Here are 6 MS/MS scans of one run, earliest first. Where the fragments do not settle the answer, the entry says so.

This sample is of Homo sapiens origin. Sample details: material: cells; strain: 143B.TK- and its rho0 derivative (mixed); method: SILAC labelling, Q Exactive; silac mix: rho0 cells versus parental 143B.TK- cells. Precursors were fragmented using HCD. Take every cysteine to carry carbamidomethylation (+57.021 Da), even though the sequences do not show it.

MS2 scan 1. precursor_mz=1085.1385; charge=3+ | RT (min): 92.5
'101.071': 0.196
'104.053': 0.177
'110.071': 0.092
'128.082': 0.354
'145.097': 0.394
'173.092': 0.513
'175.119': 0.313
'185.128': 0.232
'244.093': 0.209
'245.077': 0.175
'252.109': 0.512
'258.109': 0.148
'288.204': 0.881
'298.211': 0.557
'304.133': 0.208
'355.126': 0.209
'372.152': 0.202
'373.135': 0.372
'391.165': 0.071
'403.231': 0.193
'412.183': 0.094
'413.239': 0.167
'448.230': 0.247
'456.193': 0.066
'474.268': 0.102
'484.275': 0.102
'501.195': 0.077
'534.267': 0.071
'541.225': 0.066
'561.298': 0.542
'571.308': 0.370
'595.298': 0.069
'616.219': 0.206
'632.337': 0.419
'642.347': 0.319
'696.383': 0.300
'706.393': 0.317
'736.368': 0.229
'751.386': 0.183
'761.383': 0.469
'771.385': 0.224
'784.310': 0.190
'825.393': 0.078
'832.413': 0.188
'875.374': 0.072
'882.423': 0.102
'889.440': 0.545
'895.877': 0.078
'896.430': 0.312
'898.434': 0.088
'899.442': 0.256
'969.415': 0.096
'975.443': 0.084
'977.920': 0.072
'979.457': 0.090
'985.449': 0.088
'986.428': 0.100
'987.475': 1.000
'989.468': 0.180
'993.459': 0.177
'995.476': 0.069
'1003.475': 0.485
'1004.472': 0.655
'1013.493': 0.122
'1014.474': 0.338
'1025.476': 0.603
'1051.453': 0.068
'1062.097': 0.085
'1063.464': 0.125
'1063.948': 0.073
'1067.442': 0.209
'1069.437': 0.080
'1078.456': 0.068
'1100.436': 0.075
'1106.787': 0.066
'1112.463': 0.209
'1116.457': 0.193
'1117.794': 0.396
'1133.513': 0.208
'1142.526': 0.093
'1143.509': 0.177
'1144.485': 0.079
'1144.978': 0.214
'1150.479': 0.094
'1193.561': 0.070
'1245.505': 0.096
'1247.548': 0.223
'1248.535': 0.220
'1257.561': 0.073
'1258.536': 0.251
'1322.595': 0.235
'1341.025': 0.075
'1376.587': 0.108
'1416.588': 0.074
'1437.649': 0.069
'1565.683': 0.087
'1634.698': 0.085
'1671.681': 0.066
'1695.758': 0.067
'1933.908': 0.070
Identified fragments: 101.071: imm. Q | 104.053: imm. M | 110.071: imm. H | 175.119: y1 | 258.109: internal-GAE | 288.204: y2 | 304.133: a3 | 355.126: internal-ENE-H2O | 372.152: internal-NEQ | 373.135: internal-ENE | 403.231: y3 | 412.183: internal-PAEN | 474.268: y4 | 501.195: internal-ENEQ | 534.267: internal-PHVAE | 541.225: internal-PAENE | 561.298: y5 | 632.337: y6 | 761.383: y7 | 832.413: y8 | 875.374: b16^2 | 889.440: y9 | 1003.475: y10 | 1144.485: y21^2 | 1247.548: y12 | 1634.698: b15
Proposed sequence: [Acetyl]-AMSTPHVAEPAENEQDEQDENGAEASADLR
Confidence: 90%

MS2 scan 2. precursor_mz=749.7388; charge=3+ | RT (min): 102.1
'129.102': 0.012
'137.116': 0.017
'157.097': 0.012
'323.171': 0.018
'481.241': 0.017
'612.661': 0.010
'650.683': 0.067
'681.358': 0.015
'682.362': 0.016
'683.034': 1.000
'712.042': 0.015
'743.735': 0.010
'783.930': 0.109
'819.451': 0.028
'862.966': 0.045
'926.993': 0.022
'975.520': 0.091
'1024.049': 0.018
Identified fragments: 323.171: internal-PPQ | 481.241: internal-PPQSA | 650.683: y19^3 | 681.358: b7 | 683.034: y20^3 | 712.042: y21^3 | 743.735: prec-H2O^3 | 783.930: y15^2 | 819.451: y16^2 | 862.966: y17^2 | 926.993: y18^2 | 975.520: y19^2 | 1024.049: y20^2
Proposed sequence: LSPPQSAPPAGPPPRPRPPAPY
Confidence: 90%

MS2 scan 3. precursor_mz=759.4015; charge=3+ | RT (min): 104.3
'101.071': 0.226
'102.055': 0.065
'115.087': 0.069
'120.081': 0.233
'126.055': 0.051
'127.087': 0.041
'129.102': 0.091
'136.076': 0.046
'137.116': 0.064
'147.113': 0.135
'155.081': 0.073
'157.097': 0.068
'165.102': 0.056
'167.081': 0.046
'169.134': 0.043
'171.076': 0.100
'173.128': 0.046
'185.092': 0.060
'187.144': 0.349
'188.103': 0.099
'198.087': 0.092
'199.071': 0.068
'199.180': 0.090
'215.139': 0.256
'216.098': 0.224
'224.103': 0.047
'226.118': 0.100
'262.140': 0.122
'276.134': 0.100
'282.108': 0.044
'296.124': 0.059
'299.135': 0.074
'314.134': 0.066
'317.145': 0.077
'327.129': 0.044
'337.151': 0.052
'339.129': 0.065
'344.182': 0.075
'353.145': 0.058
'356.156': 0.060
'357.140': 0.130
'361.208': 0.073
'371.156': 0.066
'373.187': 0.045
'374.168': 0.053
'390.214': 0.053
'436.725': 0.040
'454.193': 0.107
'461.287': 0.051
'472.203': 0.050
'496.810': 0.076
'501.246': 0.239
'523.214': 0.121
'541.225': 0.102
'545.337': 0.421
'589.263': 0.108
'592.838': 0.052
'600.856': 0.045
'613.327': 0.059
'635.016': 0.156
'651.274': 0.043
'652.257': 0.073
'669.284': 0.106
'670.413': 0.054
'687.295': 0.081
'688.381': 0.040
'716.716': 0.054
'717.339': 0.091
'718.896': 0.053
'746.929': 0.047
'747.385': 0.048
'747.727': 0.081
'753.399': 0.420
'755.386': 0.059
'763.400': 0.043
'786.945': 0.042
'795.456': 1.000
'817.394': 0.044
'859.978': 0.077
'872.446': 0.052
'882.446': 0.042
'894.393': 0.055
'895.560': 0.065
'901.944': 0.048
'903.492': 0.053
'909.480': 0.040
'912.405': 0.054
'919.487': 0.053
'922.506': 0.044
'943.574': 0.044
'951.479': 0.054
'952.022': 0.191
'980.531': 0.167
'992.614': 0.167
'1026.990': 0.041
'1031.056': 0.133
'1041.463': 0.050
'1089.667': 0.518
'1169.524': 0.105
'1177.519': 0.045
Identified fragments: 101.071: a1 | 102.055: imm. E | 120.081: imm. F | 127.087: internal-GP-CO | 129.102: y1-H2O | 147.113: y1 | 155.081: internal-GP | 157.097: internal-PS-CO | 167.081: internal-PS-H2O | 185.092: internal-PS | 188.103: a2 | 198.087: b2-H2O | 199.071: b2-NH3 | 216.098: b2 | 226.118: internal-QP | 262.140: y2 | 276.134: internal-FQ | 296.124: internal-PSE-H2O | 299.135: b3-H2O | 314.134: internal-PSE | 317.145: b3 | 344.182: y3-NH3 | 356.156: b4-H2O | 357.140: b4-NH3 | 361.208: y3 | 371.156: internal-GPSE | 373.187: internal-FQP | 374.168: b4 | 454.193: b5-NH3 | 496.810: y9^2 | 501.246: internal-PGAFQ | 541.225: b6-NH3 | 545.337: y10^2 | 600.856: y11-NH3^2 | 669.284: b7-H2O | 670.413: y6 | 687.295: b7 | 716.716: y21^3 | 746.929: y14^2 | 753.399: prec-H2O^3 | 786.945: y15-NH3^2 | 795.456: y15^2 | 859.978: y16^2 | 894.393: b10-H2O | 895.560: y8 | 903.492: y17^2 | 912.405: b10 | 952.022: y18^2 | 980.531: y19^2 | 992.614: y9 | 1031.056: y20^2 | 1041.463: b11-H2O | 1089.667: y10 | 1169.524: b12-H2O
Proposed sequence: QSTGPSEPGAFQPPPKPVIVDK
Confidence: 99%

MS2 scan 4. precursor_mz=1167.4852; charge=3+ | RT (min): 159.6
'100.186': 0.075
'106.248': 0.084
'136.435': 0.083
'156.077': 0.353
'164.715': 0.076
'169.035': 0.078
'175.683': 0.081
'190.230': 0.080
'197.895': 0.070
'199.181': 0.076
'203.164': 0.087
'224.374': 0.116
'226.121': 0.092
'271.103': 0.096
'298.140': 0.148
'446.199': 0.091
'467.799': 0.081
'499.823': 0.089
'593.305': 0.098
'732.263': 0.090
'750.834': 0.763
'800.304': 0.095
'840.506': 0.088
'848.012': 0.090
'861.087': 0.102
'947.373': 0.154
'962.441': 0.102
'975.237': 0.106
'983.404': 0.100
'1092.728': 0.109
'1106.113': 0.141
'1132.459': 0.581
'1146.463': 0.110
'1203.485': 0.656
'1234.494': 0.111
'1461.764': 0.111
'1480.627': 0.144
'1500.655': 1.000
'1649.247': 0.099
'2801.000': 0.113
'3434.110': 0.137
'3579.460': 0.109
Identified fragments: 156.077: y1 | 271.103: y2 | 750.834: y14^2 | 800.304: y7 | 947.373: y8 | 1132.459: y10 | 1203.485: y11 | 1500.655: y14
Proposed sequence: [Carbamyl]-TEDSIRDYEDGMEVDTTPTVAGQFEDADVDH
Confidence: 60%
Other candidates: anything else - 40%

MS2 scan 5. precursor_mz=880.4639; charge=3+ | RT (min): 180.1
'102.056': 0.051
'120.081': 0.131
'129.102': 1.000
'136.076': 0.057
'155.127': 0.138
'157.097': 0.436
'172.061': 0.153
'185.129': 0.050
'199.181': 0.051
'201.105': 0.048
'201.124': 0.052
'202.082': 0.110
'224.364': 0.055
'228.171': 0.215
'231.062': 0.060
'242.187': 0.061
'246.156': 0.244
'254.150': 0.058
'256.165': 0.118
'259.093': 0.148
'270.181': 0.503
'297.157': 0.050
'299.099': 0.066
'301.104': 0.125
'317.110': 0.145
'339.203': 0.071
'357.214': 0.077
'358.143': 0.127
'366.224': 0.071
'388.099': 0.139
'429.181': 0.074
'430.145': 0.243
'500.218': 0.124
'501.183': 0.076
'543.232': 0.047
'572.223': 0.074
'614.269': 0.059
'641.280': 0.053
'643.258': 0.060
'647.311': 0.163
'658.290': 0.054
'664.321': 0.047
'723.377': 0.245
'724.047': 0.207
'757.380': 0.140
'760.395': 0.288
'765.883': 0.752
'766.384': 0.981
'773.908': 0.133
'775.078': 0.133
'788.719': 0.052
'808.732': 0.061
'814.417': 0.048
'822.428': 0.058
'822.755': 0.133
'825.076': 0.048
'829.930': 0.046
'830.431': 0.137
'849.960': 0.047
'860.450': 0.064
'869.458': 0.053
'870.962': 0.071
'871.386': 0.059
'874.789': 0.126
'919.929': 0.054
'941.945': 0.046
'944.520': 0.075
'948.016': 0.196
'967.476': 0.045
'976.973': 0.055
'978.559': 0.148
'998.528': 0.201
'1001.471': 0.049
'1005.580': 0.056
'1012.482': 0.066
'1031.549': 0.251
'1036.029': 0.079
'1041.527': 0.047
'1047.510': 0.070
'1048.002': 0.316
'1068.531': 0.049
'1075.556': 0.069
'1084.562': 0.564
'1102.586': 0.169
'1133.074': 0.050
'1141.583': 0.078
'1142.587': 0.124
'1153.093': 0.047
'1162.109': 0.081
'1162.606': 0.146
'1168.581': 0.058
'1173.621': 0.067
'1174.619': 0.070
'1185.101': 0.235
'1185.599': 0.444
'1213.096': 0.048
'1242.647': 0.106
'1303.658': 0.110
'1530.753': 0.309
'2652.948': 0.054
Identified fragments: 102.056: imm. E | 246.156: y2 | 358.143: internal-PME | 429.181: internal-PMEA | 500.218: internal-PMEAA | 647.311: y6 | 760.395: y7 | 765.883: y15^2 | 766.384: y15^2 isotope | 829.930: y16^2 | 874.789: prec-NH3^3 | 944.520: y9 | 1031.549: y10 | 1102.586: y11 | 1173.621: y12 | 1174.619: y12 isotope | 1530.753: y15
Proposed sequence: [Acetyl]-RSPASIEVVKPMEAASAILSQADAR
Confidence: 85%
Other candidates: anything else - 15%

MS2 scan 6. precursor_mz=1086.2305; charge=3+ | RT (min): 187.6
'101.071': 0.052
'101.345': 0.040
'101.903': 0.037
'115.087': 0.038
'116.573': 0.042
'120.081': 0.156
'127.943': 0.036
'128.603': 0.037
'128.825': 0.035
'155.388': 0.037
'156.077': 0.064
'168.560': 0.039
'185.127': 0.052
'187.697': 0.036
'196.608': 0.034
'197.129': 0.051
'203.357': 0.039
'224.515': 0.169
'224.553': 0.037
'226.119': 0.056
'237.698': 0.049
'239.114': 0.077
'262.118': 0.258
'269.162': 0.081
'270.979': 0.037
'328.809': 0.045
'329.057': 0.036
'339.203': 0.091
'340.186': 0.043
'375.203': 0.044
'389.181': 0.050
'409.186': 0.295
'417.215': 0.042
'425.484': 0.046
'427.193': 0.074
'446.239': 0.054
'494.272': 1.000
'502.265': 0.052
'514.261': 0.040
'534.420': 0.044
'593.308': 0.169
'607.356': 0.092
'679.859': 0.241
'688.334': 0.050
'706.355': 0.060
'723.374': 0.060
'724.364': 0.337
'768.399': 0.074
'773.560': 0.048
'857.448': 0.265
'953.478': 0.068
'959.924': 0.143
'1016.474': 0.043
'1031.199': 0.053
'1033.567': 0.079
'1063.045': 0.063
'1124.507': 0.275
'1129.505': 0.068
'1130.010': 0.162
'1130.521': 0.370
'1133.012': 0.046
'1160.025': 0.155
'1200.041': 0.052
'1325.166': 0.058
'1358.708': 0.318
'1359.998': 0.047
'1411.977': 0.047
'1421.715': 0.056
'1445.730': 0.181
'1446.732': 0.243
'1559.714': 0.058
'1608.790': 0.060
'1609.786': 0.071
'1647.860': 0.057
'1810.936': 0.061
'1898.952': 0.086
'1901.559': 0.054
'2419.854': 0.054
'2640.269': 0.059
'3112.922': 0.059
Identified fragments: 101.071: imm. Q | 156.077: y1 | 197.129: internal-PV | 226.119: internal-PQ | 239.114: b2 | 269.162: y2 | 339.203: internal-IPQ | 389.181: internal-PQY | 409.186: b4-H2O | 427.193: b4 | 494.272: y4 | 502.265: internal-PQYI | 607.356: y5 | 679.859: y11^2 | 706.355: b7-H2O | 723.374: y12^2 | 724.364: b7 | 857.448: y7 | 1033.567: b10 | 1325.166: b25^2 | 1358.708: y11 | 1421.715: b27-NH3^2 | 1445.730: y12 | 1446.732: y12 isotope | 1608.790: y13 | 1609.786: y13 isotope | 1647.860: b17 | 1810.936: b18
Proposed sequence: THSTPSIPVLTAGQSGLYSPQYISYIPQIH via the M+1 peak
Confidence: 90%